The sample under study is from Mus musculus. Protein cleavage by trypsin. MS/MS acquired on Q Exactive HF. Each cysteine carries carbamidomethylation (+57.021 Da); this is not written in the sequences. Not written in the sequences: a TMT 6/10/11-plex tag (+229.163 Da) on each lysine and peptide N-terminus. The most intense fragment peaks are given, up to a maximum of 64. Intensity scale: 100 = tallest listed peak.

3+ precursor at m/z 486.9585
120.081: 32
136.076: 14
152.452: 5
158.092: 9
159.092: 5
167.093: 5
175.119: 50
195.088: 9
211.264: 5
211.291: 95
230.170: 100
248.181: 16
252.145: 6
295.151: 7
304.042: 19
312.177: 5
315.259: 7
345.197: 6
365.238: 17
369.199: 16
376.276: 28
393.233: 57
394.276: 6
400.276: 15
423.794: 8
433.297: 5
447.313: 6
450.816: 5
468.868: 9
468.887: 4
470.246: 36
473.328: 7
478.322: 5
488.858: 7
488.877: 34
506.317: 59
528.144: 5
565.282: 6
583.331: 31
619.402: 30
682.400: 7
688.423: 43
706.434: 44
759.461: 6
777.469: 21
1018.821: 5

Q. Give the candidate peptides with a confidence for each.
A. YLLSAVLTGHR (confident)

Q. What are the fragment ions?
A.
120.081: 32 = ?
136.076: 14 = imm(Y)
152.452: 5 = ?
158.092: 9 = y1-NH3
159.092: 5 = ?
167.093: 5 = int. GH-CO
175.119: 50 = y1
195.088: 9 = int. GH
211.264: 5 = ?
211.291: 95 = ?
230.170: 100 = intact tag
248.181: 16 = ?
252.145: 6 = ?
295.151: 7 = y2-NH3
304.042: 19 = ?
312.177: 5 = y2
315.259: 7 = ?
345.197: 6 = ?
365.238: 17 = a1
369.199: 16 = y3
376.276: 28 = ?
393.233: 57 = b1
394.276: 6 = ?
400.276: 15 = ?
423.794: 8 = ?
433.297: 5 = ?
447.313: 6 = ?
450.816: 5 = ?
468.868: 9 = ?
468.887: 4 = ?
470.246: 36 = y4
473.328: 7 = ?
478.322: 5 = a2
488.858: 7 = ?
488.877: 34 = ?
506.317: 59 = b2
528.144: 5 = ?
565.282: 6 = ?
583.331: 31 = y5
619.402: 30 = b3
682.400: 7 = y6
688.423: 43 = b4-H2O
706.434: 44 = b4
759.461: 6 = b5-H2O
777.469: 21 = b5
1018.821: 5 = ?

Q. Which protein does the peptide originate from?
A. EMILIN-1 (Emilin1, Q99K41), residues 916 to 926.